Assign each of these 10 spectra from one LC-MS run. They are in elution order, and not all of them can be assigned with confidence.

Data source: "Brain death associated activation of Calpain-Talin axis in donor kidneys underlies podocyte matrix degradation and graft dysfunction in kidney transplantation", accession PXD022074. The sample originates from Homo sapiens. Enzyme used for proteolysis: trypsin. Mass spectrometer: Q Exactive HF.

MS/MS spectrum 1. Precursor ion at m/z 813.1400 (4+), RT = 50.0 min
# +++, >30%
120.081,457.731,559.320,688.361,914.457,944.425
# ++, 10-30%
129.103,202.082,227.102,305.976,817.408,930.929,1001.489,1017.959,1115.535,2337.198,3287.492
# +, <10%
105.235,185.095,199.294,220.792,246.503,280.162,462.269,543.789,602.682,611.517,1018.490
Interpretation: ASDESVLSM[+15.9949]HKVC[+57.0215]EAGGLFVNSPEEPSLSR picked at isotope +1, probability 0.90
Chemical formula: C136H218N38O50S2 | Theoretical neutral mass: 3247.5125 Da | Intensity explained: 78% | Organism: Homo sapiens | Order not fixed by the main ion series: A1-L18, S27-R30
Fragment assignments: 914.46 (y8), 559.32 (y5), 120.08 (immonium F), 457.73 (y8^2), 688.36 (y6), 944.43 (b18^2), 1115.54 (y10), 1001.49 (y9), 227.10 (internal PE), 817.41 (y7), 1017.96 (b19^2), 202.08 (internal NS), 462.27 (y4), 280.16 (y5^2)

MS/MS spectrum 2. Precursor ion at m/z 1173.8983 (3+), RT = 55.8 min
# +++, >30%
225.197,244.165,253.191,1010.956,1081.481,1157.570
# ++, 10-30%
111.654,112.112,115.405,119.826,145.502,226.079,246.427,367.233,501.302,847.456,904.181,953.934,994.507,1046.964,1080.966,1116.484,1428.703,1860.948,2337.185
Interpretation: [+26.0157]-LLNEASTTHHC[+57.0215]VETGSQEASAIYFTSGTSGLPK, probability 0.35
Fragment assignments: 225.20 (a2), 1157.57 (y11), 244.17 (y2), 1081.48 (b20-NH3^2), 253.19 (b2), 1010.96 (b18^2), 112.11 (a1), 847.46 (y9), 994.51 (y10), 367.23 (b3), 501.30 (y5)

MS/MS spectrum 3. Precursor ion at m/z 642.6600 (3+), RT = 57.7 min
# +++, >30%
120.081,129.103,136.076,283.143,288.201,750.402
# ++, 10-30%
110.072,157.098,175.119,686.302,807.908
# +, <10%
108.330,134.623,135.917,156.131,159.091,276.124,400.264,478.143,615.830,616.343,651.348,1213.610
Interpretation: FYDPTAGVVMLDGRDLR picked at isotope +1, probability 0.90
Chemical formula: C85H133N23O26S | Theoretical neutral mass: 1923.9513 Da | Intensity explained: 82% | Organism: Homo sapiens | Order not fixed by the main ion series: F1-Y2, P4-T5, G7-D12, G13-D15
Fragment assignments: 120.08 (immonium F), 288.20 (y2), 136.08 (immonium Y), 750.40 (y14^2), 283.14 (a2), 129.10 (internal GV-CO), 175.12 (y1), 807.91 (y15^2), 157.10 (internal GV), 616.34 (y5), 651.35 (y12^2), 1213.61 (y11-NH3), 615.83 (y11^2)

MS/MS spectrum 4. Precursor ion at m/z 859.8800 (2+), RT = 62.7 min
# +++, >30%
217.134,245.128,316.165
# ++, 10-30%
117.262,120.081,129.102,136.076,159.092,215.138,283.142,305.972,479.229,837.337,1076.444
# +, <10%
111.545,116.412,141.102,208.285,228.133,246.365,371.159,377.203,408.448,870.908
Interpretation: [+26.0157]-FAAYFQQGDMESNGK, probability 0.40
Fragment assignments: 316.17 (b3), 245.13 (b2), 217.13 (a2), 120.08 (immonium F), 136.08 (immonium Y), 129.10 (y1-H2O), 837.34 (y8), 1076.44 (y10-NH3), 479.23 (b4)

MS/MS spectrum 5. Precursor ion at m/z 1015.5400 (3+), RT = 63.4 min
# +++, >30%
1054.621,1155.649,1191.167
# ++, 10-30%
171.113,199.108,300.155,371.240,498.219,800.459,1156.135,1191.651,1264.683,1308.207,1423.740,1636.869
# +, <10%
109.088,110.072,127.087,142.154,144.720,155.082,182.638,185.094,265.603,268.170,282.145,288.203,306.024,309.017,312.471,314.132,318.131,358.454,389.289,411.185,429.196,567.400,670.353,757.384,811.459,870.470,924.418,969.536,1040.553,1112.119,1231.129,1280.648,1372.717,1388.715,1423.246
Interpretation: IGPSEVEN[+0.9840]ALMKHPAVVETAVISSPDPVR picked at isotope +1, probability 0.55 / IGPSEVENALMKHPAVVETAVISSPDPVR picked at isotope +2, probability 0.30
A deamidated peptide is hard to tell from a heavier isotope of the unmodified one.
Organism: Homo sapiens
Fragment assignments, taking the likeliest candidate: 171.11 (b2), 371.24 (y3), 757.38 (y7), 110.07 (immonium H), 969.54 (y9), 870.47 (y8), 1231.13 (b24^2), 670.35 (y6), 1388.72 (y26^2)

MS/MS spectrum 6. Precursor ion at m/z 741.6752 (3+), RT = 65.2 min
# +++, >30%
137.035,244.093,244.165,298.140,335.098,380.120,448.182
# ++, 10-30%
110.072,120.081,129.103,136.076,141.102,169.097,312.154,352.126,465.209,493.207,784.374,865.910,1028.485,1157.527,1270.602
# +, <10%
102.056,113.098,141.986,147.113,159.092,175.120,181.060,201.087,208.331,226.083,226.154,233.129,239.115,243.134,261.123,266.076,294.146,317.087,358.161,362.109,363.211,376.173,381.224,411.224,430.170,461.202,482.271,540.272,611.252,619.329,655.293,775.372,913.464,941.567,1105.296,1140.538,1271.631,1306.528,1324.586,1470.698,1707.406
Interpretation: GGENIYPAELEDFFHTHPK with a sodium ion in place of a proton (+21.982 Da); the site is not settled, probability 0.90
Organism: Homo sapiens
Fragment assignments: 380.12 (b4), 244.17 (y2), 298.14 (internal PAE), 784.37 (y13^2), 493.21 (b5), 136.08 (immonium Y), 120.08 (immonium F), 129.10 (y1-H2O), 110.07 (immonium H), 1028.49 (y8), 1157.53 (y9), 465.21 (a5), 865.91 (y14^2), 1270.60 (y10), 411.22 (internal PAEL), 233.13 (y4-NH3^2), 381.22 (y3), 226.15 (y2-H2O), 482.27 (y4), 362.11 (b4-H2O), 619.33 (y5), 913.46 (y7), 376.17 (internal HTH), 147.11 (y1), 461.20 (internal YPAE), 775.37 (y13-H2O^2), 102.06 (immonium E), 358.16 (internal LED), 655.29 (internal PAELED), 1470.70 (y12), 266.08 (b3), 363.21 (y3-H2O)

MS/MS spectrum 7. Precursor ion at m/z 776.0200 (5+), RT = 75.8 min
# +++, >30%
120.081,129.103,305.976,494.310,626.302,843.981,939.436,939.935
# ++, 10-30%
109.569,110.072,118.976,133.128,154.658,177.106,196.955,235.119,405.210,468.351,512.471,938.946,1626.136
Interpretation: KILIPALM[+15.9949]VTAEKDFVLVPQMSQHMEDWIPHLK picked at isotope +2, probability 0.55
Fragment assignments: 129.10 (y1-H2O), 120.08 (immonium F), 494.31 (y4), 843.98 (b15^2), 626.30 (y15^3), 468.35 (b4), 938.95 (y15^2), 110.07 (immonium H)

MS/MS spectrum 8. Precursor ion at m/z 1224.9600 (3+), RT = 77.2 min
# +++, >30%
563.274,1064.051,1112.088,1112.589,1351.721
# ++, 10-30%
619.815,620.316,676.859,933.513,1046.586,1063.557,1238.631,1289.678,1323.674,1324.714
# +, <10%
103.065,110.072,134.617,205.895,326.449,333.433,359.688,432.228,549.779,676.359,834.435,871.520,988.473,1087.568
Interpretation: unassigned

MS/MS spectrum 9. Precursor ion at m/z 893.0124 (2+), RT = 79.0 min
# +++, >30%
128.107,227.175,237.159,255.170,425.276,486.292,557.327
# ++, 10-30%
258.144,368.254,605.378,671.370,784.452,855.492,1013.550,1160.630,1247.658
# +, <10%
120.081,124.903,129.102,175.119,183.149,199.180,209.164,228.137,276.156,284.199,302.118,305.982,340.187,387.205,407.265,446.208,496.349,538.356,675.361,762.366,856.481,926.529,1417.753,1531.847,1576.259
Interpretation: [+42.0106]-LVLGLSFSAALNAPIEK, probability 0.85
Chemical formula: C83H137N19O24 | Theoretical neutral mass: 1784.0084 Da | Intensity explained: 86% | Organism: Homo sapiens | Order not fixed by the main ion series: L1-V2, P14-I15, E16-K17
Fragment assignments: 486.29 (y4), 255.17 (b2), 227.18 (a2), 128.11 (a1), 425.28 (b4), 237.16 (b2-H2O), 557.33 (y5), 1247.66 (y12), 1013.55 (y10), 671.37 (y6), 855.49 (y8), 368.25 (b3), 1160.63 (y11), 258.14 (y2-H2O), 784.45 (y7), 276.16 (y2), 340.19 (internal PIE), 1417.75 (y14), 926.53 (y9), 120.08 (immonium F), 538.36 (b5), 407.27 (b4-H2O), 129.10 (y1-H2O), 284.20 (internal LGL)

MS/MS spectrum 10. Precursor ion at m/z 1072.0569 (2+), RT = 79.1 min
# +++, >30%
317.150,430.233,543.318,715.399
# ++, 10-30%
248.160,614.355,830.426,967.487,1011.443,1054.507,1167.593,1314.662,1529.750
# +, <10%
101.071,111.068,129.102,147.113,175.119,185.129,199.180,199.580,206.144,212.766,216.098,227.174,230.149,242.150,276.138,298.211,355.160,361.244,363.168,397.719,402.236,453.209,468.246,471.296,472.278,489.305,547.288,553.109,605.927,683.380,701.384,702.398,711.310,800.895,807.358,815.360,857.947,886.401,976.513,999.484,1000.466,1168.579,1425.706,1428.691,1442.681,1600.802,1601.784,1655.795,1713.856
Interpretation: SVIRSATNTTLPHMLMSQR, probability 0.50
Fragment assignments: 715.40 (b7), 543.32 (b5), 614.36 (b6), 1529.75 (y13), 1314.66 (y11), 1428.69 (y12), 1600.80 (y14), 800.90 (y14^2), 175.12 (y1), 999.48 (y8), 101.07 (immonium Q)